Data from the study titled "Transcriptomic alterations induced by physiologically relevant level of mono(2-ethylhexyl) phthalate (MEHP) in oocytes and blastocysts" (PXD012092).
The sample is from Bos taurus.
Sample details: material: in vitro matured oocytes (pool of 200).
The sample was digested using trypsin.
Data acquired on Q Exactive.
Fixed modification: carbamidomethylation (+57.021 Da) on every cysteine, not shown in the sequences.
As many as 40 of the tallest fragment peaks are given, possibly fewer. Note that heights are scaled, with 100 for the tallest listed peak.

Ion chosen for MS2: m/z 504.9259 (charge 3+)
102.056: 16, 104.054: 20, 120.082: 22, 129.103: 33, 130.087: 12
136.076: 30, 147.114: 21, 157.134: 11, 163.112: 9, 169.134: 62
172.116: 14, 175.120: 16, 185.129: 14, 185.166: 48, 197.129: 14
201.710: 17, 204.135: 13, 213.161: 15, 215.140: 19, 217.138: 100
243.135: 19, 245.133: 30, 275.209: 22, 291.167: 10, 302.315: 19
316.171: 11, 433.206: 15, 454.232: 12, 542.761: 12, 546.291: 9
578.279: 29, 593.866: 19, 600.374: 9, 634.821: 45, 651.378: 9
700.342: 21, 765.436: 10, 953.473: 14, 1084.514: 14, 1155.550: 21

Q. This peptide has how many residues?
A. Number of residues: 13.

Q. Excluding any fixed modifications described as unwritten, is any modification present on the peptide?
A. None to report.

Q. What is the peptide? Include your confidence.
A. IMIAMLDRDYSGK
Confidence in the match: 99%

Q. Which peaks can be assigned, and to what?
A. 147.114 [y1]; 204.135 [y2]; 291.167 [y3]; 454.232 [y4]; 953.473 [y8]; 1084.514 [y9]; 542.761 [y9(2+)]; 1155.550 [y10]; 578.279 [y10(2+)]; 634.821 [y11(2+)]; 700.342 [y12(2+)]; 245.133 [b2]; 129.103 [y1-H2O]; 130.087 [y1-NH3]; 217.138 [a2]; 157.134 [internal-IA-CO]; 185.129 [internal-IA]; 316.171 [internal-MIA]; 104.054 [imm. M]; 136.076 [imm. Y]

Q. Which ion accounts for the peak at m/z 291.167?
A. The m/z 291.167 peak is y3, meaning the last 3 residues (SGK), charge 1+.